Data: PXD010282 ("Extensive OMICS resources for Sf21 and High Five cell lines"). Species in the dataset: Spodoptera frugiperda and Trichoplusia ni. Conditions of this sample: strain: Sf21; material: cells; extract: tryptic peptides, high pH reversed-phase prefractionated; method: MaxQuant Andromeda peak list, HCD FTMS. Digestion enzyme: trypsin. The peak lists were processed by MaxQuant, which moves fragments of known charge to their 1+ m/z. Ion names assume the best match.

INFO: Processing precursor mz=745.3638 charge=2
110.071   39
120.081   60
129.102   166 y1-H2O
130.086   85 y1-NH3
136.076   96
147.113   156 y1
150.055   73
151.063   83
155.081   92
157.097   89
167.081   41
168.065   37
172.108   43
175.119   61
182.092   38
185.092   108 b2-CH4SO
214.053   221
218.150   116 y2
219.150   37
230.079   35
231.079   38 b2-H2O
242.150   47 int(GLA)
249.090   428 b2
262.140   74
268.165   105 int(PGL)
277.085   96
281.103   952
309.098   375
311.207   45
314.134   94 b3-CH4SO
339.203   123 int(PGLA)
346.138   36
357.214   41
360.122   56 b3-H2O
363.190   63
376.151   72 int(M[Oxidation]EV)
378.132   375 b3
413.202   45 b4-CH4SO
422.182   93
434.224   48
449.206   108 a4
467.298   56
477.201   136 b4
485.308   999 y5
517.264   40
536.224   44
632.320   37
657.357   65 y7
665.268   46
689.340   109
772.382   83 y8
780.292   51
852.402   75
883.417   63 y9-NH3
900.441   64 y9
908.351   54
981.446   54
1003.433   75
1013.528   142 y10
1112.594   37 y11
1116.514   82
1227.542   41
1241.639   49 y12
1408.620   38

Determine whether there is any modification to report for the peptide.
Yes, report oxidation on M2.

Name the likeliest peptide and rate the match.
{"TM[Oxidation]EVLQDGDPGLAK": "firm, 99%"}

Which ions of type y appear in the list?
y1, y2, y5, y7, y8, y9, y10, y11 and y12.

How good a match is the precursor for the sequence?
Referenced to the computed m/z of 745.3638, the error is 0.0 ppm.